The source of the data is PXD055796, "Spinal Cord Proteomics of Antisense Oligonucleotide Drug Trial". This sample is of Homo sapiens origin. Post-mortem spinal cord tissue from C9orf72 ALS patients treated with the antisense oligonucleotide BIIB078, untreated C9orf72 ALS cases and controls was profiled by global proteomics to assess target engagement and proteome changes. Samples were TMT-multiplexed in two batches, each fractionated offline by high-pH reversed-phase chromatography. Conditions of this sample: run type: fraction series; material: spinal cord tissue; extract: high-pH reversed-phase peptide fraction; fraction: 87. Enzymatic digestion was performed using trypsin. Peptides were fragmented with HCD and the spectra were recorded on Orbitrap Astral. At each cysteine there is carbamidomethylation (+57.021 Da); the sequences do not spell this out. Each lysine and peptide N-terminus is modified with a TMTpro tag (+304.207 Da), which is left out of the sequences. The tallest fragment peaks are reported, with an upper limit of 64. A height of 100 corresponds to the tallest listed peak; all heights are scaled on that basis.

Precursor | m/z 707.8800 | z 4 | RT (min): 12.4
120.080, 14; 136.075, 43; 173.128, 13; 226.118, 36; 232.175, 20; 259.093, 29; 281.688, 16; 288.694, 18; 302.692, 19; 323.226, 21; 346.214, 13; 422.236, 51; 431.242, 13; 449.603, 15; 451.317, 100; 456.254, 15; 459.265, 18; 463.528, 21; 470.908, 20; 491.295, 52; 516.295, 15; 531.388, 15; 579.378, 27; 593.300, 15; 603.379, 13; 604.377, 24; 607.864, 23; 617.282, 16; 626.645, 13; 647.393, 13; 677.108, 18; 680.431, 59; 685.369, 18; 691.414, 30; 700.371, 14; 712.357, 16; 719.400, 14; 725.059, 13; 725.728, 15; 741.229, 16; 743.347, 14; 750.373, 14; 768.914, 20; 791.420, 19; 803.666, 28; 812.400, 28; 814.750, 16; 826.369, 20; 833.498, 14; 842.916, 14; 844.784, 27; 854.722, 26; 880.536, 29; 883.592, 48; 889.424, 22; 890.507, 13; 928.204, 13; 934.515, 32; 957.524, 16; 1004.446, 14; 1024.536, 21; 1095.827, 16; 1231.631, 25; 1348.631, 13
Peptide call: WLSCTATPQIEEEVSLTQK [high]
Modifications: only the fixed ones
Error: -0.5 ppm
Matched intensity: 22%
Bond coverage: 7 of 18
Species: Homo sapiens
Precursor neutral mass: 2827.491 Da
Ion assignments: {"y1": 451.317, "b1": 491.295, "y2": 579.378, "b2": 604.377, "y3": 680.431, "b3": 691.414, "y5": 880.536}